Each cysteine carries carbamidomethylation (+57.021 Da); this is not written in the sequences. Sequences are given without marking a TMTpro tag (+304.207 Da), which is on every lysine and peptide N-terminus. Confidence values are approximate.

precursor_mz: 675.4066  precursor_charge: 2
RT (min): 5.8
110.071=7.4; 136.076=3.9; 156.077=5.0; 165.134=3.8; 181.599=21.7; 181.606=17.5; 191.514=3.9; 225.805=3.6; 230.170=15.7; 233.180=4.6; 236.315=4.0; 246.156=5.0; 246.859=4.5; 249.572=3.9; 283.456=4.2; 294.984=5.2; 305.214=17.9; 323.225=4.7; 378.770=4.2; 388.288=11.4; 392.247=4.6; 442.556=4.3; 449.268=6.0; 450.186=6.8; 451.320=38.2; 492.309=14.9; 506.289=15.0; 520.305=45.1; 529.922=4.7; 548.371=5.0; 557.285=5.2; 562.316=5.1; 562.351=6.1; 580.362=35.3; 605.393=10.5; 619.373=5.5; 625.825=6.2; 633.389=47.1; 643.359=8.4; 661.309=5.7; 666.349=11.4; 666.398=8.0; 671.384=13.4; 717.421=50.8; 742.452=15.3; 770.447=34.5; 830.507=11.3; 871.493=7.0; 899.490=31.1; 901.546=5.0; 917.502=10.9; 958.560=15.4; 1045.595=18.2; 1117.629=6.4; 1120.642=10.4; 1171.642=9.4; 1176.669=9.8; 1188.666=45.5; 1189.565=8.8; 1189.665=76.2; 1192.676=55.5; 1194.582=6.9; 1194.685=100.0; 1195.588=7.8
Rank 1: SGAIHEK [99%]
Mods: only the fixed ones
Chemical formula: C47[13C]14H102N12[15N]4O17
Monoisotopic mass: 1348.7960 Da
Bonds covered: 6 of 6
Protein match: Protein PRRC1 (Prrc1, Q3UPH1)
Organism: Mus musculus
Measured neutral mass: 1348.799 Da
Order not shown by the fragments: none
Matched peaks:
110.071=7.4 imm H; 136.076=3.9 none; 156.077=5.0 none; 165.134=3.8 none; 181.599=21.7 none; 181.606=17.5 none; 191.514=3.9 none; 225.805=3.6 none; 230.170=15.7 none; 233.180=4.6 none; 236.315=4.0 none; 246.156=5.0 none; 246.859=4.5 none; 249.572=3.9 none; 283.456=4.2 none; 294.984=5.2 none; 305.214=17.9 intact tag; 323.225=4.7 none; 378.770=4.2 none; 388.288=11.4 none; 392.247=4.6 b1+; 442.556=4.3 none; 449.268=6.0 b2+; 450.186=6.8 none; 451.320=38.2 y1+; 492.309=14.9 a3+; 506.289=15.0 none; 520.305=45.1 b3+; 529.922=4.7 none; 548.371=5.0 none; 557.285=5.2 none; 562.316=5.1 none; 562.351=6.1 y2-H2O+; 580.362=35.3 y2+; 605.393=10.5 a4+; 619.373=5.5 none; 625.825=6.2 none; 633.389=47.1 b4+; 643.359=8.4 none; 661.309=5.7 none; 666.349=11.4 none; 666.398=8.0 precursor-H2O++; 671.384=13.4 none; 717.421=50.8 y3+; 742.452=15.3 a5+; 770.447=34.5 b5+; 830.507=11.3 y4+; 871.493=7.0 a6+; 899.490=31.1 b6+; 901.546=5.0 y5+; 917.502=10.9 none; 958.560=15.4 y6+; 1045.595=18.2 none; 1117.629=6.4 none; 1120.642=10.4 none; 1171.642=9.4 none; 1176.669=9.8 none; 1188.666=45.5 none; 1189.565=8.8 none; 1189.665=76.2 none; 1192.676=55.5 none; 1194.582=6.9 none; 1194.685=100.0 none; 1195.588=7.8 none

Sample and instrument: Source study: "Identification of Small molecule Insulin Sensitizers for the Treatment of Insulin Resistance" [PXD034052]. Source organism: Mus musculus. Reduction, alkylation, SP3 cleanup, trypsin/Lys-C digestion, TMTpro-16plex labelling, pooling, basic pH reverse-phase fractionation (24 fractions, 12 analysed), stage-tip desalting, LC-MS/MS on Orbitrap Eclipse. Conditions of this sample: multiplex: pooled TMTpro-16plex channels of mixed experimental conditions. The protease here was trypsin. Data were collected with HCD fragmentation on Orbitrap Eclipse.